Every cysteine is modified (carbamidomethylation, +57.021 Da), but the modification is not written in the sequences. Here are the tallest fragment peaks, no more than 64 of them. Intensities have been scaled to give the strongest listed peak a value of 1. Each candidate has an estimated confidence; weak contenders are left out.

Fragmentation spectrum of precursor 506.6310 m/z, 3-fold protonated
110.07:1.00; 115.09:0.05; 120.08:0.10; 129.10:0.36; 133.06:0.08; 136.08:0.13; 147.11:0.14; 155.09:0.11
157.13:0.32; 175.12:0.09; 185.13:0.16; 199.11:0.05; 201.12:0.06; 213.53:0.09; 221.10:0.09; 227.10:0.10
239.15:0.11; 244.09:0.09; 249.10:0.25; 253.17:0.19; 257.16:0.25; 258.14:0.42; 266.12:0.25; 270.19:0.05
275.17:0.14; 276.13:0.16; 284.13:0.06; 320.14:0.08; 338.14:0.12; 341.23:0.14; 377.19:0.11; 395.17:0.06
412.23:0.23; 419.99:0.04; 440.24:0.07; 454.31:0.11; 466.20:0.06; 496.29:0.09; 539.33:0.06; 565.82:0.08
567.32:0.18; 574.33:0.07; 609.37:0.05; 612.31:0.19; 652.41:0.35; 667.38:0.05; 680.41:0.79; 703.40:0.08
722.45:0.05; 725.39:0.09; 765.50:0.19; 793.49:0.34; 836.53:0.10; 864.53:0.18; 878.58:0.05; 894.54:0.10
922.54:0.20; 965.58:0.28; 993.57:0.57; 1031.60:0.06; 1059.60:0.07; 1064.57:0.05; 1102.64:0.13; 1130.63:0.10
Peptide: IALRPEILAEHQK
Conf.: 99%
Formula: C68H116N20O19
Precursor error: -0.9 ppm
Explained intensity: 55%
Bonds covered: 8 of 12
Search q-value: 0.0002
Protein: Fructose-bisphosphate aldolase (FBA1, P14540)
Measured neutral mass: 1516.871 Da
Peak assignments: [(110.07, "immonium H"), (129.10, "y1-H2O"), (147.11, "y1"), (157.13, "a2"), (185.13, "b2"), (257.16, "y2-H2O"), (258.14, "y2-NH3"), (275.17, "y2"), (320.14, "AEH-H2O internal"), (338.14, "AEH internal"), (341.23, "ALR internal"), (395.17, "EHQ internal"), (412.23, "y3"), (454.31, "b4"), (466.20, "AEHQ internal"), (496.29, "LRPE internal"), (612.31, "y5"), (652.41, "a6"), (667.38, "y11 2+"), (680.41, "b6"), (725.39, "y6"), (765.50, "a7"), (793.49, "b7"), (1064.57, "y9")]

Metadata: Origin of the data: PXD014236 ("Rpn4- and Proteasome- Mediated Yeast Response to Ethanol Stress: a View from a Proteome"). Material from Saccharomyces cerevisiae was analysed. Recorded for this sample: medium: YPD. Proteins were cut into peptides with trypsin. Analysis was carried out on Q Exactive HF.